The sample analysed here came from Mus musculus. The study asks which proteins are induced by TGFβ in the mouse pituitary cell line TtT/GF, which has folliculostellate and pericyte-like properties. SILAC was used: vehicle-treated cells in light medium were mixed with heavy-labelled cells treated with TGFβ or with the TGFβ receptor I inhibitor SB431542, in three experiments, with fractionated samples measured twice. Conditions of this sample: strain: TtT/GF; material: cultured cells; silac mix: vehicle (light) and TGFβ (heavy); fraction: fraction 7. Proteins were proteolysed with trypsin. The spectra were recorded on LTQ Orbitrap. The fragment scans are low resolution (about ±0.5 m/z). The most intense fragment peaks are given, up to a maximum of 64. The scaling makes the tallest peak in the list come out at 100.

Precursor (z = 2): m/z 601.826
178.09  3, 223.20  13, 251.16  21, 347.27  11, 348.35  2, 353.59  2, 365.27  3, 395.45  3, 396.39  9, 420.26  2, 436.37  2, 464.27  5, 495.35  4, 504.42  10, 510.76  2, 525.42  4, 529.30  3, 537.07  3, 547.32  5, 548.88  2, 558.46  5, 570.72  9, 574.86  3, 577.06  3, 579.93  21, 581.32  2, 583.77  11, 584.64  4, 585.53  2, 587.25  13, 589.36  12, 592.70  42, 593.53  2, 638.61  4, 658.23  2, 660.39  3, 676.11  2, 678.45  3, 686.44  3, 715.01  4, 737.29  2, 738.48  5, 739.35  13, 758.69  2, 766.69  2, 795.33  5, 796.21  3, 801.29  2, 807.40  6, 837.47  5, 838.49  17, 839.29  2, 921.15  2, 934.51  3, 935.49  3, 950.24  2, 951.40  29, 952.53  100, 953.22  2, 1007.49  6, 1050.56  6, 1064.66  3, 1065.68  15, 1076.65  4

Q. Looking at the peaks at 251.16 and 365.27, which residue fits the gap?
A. The spacing comes out at 114.11. That corresponds to asparagine (N), residue mass 114.04.

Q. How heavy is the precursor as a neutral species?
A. Using (m/z − 1.00728) × 2, the mass is 1201.637 Da.

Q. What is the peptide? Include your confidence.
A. HINVTIEGGEK(+6.02) 99%

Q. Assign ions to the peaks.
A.
mz,ion
396.39,y4
525.42,y5
739.35,y7
838.49,y8
952.53,y9
1065.68,y10
251.16,b2
365.27,b3
464.27,b4
678.45,b6
807.40,b7
1050.56,b10
934.51,y9-H2O
935.49,y9-NH3
347.27,b3-H2O
547.32,b5-H2O
660.39,b6-H2O
223.20,a2
592.70,p-H2O(2+)
839.29,y8 iso1

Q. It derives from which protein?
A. Multidrug resistance-associated protein 1 (Abcc1, O35379), residues 1309 to 1319.

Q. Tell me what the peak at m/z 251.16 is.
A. The m/z 251.16 peak is b2, meaning the first 2 residues (HI), charge 1+.

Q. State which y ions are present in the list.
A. y4, y5, y7, y8, y9 and y10.

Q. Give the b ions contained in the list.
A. b2, b3, b4, b6, b7 and b10.